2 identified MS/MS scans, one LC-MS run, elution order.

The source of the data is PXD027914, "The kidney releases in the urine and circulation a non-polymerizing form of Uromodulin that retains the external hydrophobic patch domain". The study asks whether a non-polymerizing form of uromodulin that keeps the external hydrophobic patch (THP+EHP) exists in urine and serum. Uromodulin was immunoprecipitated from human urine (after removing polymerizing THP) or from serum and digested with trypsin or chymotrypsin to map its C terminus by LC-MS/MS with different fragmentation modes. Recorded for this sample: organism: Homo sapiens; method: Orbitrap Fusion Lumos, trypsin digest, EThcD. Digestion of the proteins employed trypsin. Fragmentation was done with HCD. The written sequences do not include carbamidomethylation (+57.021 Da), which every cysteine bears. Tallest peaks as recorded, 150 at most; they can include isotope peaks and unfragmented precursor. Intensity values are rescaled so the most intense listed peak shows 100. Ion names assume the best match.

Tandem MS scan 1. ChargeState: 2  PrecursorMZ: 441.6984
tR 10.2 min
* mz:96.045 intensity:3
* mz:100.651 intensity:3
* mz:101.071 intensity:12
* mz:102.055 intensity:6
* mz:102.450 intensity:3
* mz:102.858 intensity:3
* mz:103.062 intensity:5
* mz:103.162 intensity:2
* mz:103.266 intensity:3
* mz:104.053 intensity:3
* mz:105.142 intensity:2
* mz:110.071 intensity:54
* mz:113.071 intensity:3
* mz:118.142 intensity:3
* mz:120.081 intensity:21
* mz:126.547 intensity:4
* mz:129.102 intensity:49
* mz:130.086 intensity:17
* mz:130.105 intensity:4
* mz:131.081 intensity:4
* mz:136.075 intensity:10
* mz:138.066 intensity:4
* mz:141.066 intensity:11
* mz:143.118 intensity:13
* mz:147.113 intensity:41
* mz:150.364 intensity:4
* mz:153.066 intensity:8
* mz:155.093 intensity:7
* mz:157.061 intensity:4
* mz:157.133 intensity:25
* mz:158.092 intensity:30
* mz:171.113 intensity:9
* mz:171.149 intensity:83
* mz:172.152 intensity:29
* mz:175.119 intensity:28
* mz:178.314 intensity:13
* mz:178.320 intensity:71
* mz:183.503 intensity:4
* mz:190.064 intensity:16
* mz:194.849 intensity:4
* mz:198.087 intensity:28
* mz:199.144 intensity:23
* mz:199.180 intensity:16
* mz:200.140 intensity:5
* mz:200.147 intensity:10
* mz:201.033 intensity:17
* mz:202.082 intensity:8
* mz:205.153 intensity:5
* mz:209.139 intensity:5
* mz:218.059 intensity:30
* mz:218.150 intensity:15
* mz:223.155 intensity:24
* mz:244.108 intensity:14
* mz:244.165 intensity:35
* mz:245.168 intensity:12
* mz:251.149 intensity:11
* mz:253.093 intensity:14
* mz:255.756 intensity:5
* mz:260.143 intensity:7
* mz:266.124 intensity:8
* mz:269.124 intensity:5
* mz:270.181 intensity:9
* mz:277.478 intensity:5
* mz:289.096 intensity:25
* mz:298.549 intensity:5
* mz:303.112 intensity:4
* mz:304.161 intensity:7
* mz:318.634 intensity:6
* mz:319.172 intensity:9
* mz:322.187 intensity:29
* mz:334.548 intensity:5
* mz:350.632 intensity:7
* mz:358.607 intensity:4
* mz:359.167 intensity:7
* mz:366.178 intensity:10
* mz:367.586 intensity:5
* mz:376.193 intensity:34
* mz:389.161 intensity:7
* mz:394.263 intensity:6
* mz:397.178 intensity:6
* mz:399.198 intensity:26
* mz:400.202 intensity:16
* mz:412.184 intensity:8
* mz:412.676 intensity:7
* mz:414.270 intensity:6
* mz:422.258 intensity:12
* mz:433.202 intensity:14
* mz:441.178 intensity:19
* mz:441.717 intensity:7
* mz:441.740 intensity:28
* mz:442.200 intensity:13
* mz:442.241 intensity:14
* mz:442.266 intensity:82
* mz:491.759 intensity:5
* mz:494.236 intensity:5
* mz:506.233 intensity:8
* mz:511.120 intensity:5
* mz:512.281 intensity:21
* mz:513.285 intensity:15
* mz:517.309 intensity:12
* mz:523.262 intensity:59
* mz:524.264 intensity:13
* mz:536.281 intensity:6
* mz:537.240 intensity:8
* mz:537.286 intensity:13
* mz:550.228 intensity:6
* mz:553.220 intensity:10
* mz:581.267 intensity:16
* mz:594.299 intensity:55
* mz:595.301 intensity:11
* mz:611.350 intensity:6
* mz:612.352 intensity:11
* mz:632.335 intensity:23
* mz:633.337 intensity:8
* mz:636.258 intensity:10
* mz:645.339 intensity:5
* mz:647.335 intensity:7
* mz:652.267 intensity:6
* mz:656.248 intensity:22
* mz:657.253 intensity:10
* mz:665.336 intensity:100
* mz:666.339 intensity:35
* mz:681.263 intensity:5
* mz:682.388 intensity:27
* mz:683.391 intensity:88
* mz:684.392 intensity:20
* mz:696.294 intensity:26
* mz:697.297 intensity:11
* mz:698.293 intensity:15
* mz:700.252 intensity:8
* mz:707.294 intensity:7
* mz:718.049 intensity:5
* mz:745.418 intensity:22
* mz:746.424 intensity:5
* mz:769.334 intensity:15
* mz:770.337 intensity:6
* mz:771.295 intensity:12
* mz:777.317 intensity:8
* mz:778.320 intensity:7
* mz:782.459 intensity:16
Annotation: 175.12 is y1 +R; 319.17 is y3 +GS; 376.19 is y4 +G; 523.26 is y5 +F; 594.30 is y6 +A; 665.34 is y7 +A; 218.06 is b2 +GC; 289.10 is b3 +A; 158.09 is y1-17; 359.17 is y4-17; 506.23 is y5-17; 190.06 is a2; 202.08 is internal GGS; 303.11 is internal CAA; 120.08 is Imm-F; 524.26 is y5 13C; 595.30 is y6 13C; 666.34 is y7 13C
Match: GCAAFGGSR
Estimated confidence: confident, 99%
Competing matches: none close
Theoretical neutral mass: 881.3814 Da
Cleavages seen: 6 of 8
Apparently also in the isolation window: VVAVLHDK (2+), giving 147.11 is y1; 199.14 is b2; 270.18 is b3; 399.20 is y3; 512.28 is y4; 611.35 is y5; 682.39 is y6

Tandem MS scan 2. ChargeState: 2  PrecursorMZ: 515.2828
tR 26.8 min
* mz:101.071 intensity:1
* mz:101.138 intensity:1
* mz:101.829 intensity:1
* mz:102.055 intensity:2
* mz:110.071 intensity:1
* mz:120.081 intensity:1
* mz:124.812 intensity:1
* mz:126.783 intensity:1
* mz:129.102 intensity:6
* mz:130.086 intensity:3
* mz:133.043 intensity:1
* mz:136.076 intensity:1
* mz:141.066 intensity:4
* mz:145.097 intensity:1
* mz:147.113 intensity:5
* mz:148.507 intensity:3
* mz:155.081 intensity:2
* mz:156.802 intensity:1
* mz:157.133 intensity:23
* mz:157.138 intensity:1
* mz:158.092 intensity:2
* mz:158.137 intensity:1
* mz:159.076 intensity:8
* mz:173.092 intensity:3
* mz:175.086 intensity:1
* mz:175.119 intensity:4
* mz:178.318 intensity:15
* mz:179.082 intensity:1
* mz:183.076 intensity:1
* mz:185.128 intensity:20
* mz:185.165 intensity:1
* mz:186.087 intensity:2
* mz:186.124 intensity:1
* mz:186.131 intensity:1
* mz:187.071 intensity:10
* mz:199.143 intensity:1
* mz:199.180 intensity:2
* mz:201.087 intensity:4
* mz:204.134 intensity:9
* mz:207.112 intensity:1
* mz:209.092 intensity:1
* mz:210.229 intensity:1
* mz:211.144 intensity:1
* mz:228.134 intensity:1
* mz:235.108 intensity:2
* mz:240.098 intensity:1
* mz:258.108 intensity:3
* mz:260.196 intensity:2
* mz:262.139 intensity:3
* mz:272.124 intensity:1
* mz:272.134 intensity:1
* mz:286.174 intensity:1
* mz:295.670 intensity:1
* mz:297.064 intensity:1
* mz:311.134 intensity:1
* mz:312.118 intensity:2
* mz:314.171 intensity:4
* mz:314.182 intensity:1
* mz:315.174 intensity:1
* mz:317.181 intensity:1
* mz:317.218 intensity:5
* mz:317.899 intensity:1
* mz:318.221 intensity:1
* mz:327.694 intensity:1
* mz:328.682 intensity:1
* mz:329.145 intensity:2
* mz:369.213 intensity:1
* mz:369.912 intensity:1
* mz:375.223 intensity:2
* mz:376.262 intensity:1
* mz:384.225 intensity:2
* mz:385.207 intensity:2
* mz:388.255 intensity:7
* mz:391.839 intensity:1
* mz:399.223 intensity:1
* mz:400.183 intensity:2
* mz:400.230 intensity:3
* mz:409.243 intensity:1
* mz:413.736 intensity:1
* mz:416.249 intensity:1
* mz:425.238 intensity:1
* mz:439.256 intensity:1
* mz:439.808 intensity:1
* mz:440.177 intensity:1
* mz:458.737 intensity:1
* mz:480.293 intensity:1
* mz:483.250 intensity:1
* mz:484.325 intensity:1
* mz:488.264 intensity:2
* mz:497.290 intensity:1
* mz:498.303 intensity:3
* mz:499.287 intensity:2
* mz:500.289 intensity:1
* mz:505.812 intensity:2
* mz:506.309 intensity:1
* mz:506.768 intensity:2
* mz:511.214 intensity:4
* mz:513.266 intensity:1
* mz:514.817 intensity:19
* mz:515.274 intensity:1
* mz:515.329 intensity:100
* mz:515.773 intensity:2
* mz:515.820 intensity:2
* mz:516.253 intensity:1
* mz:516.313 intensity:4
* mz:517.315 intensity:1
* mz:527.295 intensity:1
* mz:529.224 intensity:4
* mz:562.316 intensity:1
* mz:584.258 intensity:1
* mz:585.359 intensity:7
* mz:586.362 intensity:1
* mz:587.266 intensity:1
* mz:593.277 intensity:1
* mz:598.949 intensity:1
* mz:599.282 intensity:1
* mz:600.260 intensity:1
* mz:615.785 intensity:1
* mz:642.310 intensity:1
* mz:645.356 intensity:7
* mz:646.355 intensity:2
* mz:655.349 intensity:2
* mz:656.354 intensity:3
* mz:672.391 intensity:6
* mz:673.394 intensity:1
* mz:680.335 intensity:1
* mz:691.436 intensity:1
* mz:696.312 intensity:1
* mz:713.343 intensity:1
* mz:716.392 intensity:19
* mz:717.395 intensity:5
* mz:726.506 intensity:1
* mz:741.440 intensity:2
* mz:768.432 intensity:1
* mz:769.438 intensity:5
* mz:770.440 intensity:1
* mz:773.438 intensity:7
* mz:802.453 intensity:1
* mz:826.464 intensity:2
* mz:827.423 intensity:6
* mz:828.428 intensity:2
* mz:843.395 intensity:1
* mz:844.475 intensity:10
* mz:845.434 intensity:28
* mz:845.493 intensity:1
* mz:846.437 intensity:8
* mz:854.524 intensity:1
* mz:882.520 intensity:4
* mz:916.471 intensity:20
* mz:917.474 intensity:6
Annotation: 147.11 is y1 +K; 204.13 is y2 +G; 317.22 is y3 +L; 388.26 is y4 +A; 645.36 is y6 +EQ; 716.39 is y7 +A; 845.43 is y8 +E; 916.47 is y9 +A; 458.74 is y9^2; 185.13 is b2 +LA; 314.17 is b3 +E; 385.21 is b4 +A; 642.31 is b6 +EQ; 713.34 is b7 +A; 129.10 is y1-18; 130.09 is y1-17; 186.12 is y2-18; 499.29 is y5-17; 827.42 is y8-18; 157.13 is a2; 286.17 is a3; 506.77 is precursor-17^2; 173.09 is internal AE-28; 183.08 is internal AE-18; 201.09 is internal AE; 272.12 is internal AEA; 311.13 is internal AEQ-18; 329.15 is internal AEQ; 400.18 is internal AEQA; 101.07 is Imm-Q; 102.06 is Imm-E; 158.14 is a2 13C; 315.17 is b3 13C; 318.22 is y3 13C; 500.29 is y5-17 13C; 646.36 is y6 13C; 717.40 is y7 13C; 828.43 is y8-18 13C; 846.44 is y8 13C; 917.47 is y9 13C
Match: LAEAEQALGK
Estimated confidence: confident, 99%
Competing matches: none close
Theoretical neutral mass: 1028.5502 Da
Cleavages seen: 8 of 9
Apparently also in the isolation window: GEATSPLIDK (2+), giving 187.07 is b2; 258.11 is b3; 262.14 is y2; 375.22 is y3; 585.36 is y5; 672.39 is y6; 773.44 is y7; 844.48 is y8